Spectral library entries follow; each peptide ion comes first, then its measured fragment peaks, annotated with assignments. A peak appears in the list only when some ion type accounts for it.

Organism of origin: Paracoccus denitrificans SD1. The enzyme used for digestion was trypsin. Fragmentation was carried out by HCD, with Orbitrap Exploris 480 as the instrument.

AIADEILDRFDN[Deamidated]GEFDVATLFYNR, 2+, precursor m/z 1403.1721
- 272.13 ... 3 y2-NH3
- 435.20 ... 3 y3-NH3
- 452.23 ... 3 y3
- 500.23 ... 3 b5
- 534.23 ... 3 int(DRFD)
- 599.29 ... 5 y4
- 613.32 ... 3 b6
- 712.37 ... 1 y5
- 813.43 ... 3 y6
- 884.46 ... 5 y7
- 974.45 ... 1 y16-NH3++
- 982.96 ... 34 y16++
- 997.52 ... 3 b9
- 1038.47 ... 1 b19-H2O++
- 1081.52 ... 1 y9-NH3
- 1144.58 ... 3 b10
- 1153.56 ... 3 y19++
- 1209.07 ... 1 y20-H2O++
- 1209.57 ... 3 y20-NH3++
- 1218.08 ... 18 y20++
- 1245.62 ... 6 y10
- 1259.63 ... 42 b11
- 1356.64 ... 1 b12-H2O
- 1357.64 ... 2 b12-NH3
- 1374.65 ... 99 b12
- 1394.17 ... 11 precursor-H2O++
- 1394.67 ... 23 precursor-NH3++
- 1413.65 ... 1 b13-H2O
- 1414.66 ... 2 b13-NH3
- 1431.69 ... 100 b13
- 1528.70 ... 8 y13-H2O
- 1546.72 ... 34 y13
- 1560.72 ... 5 b14
- 1661.75 ... 4 y14
- 1808.82 ... 3 y15
- 1822.81 ... 23 b16
- 1921.87 ... 3 b17
- 2354.11 ... 3 b21
- 2631.25 ... 2 b23
- 2632.24 ... 3 b23 M+1
ID confidence: 99%

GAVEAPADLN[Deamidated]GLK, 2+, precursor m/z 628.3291
- 101.07 ... 5 a2
- 102.06 ... 2 imm(E)
- 129.07 ... 8 b2
- 129.10 ... 5 y1-H2O
- 143.12 ... 6 int(AV-CO)
- 147.11 ... 3 y1
- 169.10 ... 4 int(AP)
- 171.11 ... 6 int(AV)
- 200.14 ... 5 a3
- 201.12 ... 8 int(VE-CO)
- 228.13 ... 32 b3
- 229.12 ... 25 int(VE)
- 284.12 ... 10 int(PAD)
- 300.16 ... 12 int(AVE)
- 317.22 ... 17 y3
- 329.18 ... 6 a4
- 357.18 ... 16 b4
- 397.21 ... 4 int(VEAP)
- 400.22 ... 9 a5
- 414.73 ... 26 y8++
- 428.21 ... 7 b5
- 432.24 ... 26 y4
- 450.25 ... 5 y9++
- 512.23 ... 8 int(PADLN[Deamidated])
- 545.33 ... 20 y5
- 569.26 ... 3 int(PADLN[Deamidated]G)
- 660.36 ... 8 y6
- 731.39 ... 8 y7
- 810.43 ... 10 y8-H2O
- 828.45 ... 100 y8
- 881.47 ... 3 y9-H2O
- 899.48 ... 32 y9
- 1028.52 ... 18 y10
ID confidence: 99%

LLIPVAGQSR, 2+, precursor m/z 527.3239
- 86.10 ... 56 imm(L/I)
- 169.13 ... 19 int(PV-CO)
- 175.12 ... 2 y1
- 183.15 ... 1 int(IP-CO)
- 197.13 ... 11 int(PV)
- 199.18 ... 38 a2
- 211.14 ... 3 int(IP)
- 227.18 ... 78 b2
- 268.17 ... 3 int(PVA)
- 340.26 ... 4 b3
- 357.70 ... 44 y7++
- 414.24 ... 7 y8++
- 447.23 ... 6 y4
- 518.27 ... 27 y5
- 617.34 ... 11 y6
- 697.37 ... 4 y7-NH3
- 714.39 ... 100 y7
- 827.48 ... 8 y8
ID confidence: 99%

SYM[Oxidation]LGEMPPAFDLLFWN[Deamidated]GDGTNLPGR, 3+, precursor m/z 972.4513
- 232.14 ... 4 y2
- 251.10 ... 5 b2
- 266.15 ... 5 int(PPA)
- 329.19 ... 70 y3
- 398.14 ... 19 b3
- 413.22 ... 7 int(PPAF)
- 442.28 ... 7 y4
- 511.22 ... 4 b4
- 528.25 ... 48 int(PPAFD)
- 594.27 ... 9 y11++
- 641.33 ... 18 int(PPAFDL)
- 679.27 ... 7 b6-H2O
- 697.28 ... 7 b6
- 714.39 ... 37 y7
- 764.33 ... 5 b7-CH4SO
- 810.32 ... 5 b7-H2O
- 828.32 ... 20 b7
- 829.42 ... 8 y8
- 886.44 ... 40 y9
- 984.44 ... 6 y10-NH3
- 1001.46 ... 100 y10
- 1044.51 ... 37 y19++
- 1093.47 ... 4 b10
- 1187.54 ... 55 y11
- 1334.61 ... 37 y12
- 1355.54 ... 10 b12
ID confidence: 99%